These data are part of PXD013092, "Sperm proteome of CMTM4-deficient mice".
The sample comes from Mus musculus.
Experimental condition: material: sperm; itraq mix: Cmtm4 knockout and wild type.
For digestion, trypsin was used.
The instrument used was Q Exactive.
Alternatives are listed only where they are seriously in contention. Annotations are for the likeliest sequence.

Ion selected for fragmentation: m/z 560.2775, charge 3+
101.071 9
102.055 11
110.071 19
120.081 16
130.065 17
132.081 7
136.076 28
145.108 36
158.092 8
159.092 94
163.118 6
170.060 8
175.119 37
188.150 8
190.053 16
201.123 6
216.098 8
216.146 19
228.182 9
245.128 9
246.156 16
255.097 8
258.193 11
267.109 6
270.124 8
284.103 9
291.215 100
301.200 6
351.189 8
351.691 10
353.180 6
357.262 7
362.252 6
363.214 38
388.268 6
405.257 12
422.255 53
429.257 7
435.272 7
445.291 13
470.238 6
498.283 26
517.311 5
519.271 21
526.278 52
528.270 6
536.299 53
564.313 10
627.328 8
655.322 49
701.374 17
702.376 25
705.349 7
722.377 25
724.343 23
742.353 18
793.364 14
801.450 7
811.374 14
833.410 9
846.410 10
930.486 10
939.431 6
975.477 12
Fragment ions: y1 (291.215) | y2 (422.255) | y3 (536.299) | y4 (722.377) | b1 (216.146) | b2 (363.214) | b3 (526.278) | b4 (655.322) | b5 (742.353) | y3-NH3 (519.271) | y4-NH3 (705.349) | y4-NH3++ (353.180) | y5-NH3 (833.410) | b5-H2O (724.343) | b6-H2O (811.374) | b7-H2O (939.431) | a1 (188.150) | a3 (498.283) | a4 (627.328) | int. SQ (216.098) | immonium Q (101.071) | immonium E (102.055) | immonium F (120.081) | immonium Y (136.076) | immonium W (159.092) | whole tag (145.108)
Possible sequences:
- [+144.1021]-AFYESSQWNMK[+144.1021]	99%
Mods: an iTRAQ 4-plex tag on the N-terminus and an iTRAQ 4-plex tag on K11 | Formula: C71[13C]6H111N17[15N]2O21S | Mass error: +2.5 ppm | Protein match: Outer dynein arm-docking complex subunit 3 (ODAD3, Q8BSN3) | Location: 82-92 | Organism: Mus musculus | Observed mass: 1677.811 Da | Residues the ladder does not order: S6-Q7